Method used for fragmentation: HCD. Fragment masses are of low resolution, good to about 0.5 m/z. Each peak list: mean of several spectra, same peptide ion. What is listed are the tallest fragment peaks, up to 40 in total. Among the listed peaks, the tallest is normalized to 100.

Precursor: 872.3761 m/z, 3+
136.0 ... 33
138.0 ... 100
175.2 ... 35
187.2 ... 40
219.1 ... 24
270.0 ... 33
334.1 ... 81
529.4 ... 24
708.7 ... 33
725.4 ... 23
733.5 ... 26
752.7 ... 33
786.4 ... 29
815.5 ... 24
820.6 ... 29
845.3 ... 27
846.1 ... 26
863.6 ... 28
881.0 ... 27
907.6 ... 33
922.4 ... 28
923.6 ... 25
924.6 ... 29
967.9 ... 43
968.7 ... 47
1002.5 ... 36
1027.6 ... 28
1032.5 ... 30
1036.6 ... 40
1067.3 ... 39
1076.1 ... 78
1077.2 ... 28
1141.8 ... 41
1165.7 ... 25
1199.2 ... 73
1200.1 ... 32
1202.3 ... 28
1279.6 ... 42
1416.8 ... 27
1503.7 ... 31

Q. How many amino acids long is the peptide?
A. Residue count: 24.

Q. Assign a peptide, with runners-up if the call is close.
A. AM[+15.9949]DMSESSAWSHNEESSGFGVVVR
ID confidence: firm

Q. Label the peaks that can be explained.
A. 334.1 [b3], 1076.1 [y20^2], 1199.2 [y22^2], 967.9 [y18^2], 1279.6 [y12], 1141.8 [y21^2], 1036.6 [y10], 187.2 [y3^2], 175.2 [y1], 752.7 [y14^2], 708.7 [y13^2], 907.6 [y9], 1503.7 [y14], 1032.5 [y19^2], 820.6 [y8], 924.6 [y17^2], 845.3 [y15^2], 1416.8 [y13], 881.0 [y16^2], 733.5 [y7], 1165.7 [y11], 219.1 [b2], 529.4 [y5]

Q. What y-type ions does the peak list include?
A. y1, y3, y5, y7, y8, y9, y10, y11, y12, y13, y14, y15, y16, y17, y18, y19, y20, y21 and y22.

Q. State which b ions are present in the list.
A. b2 and b3.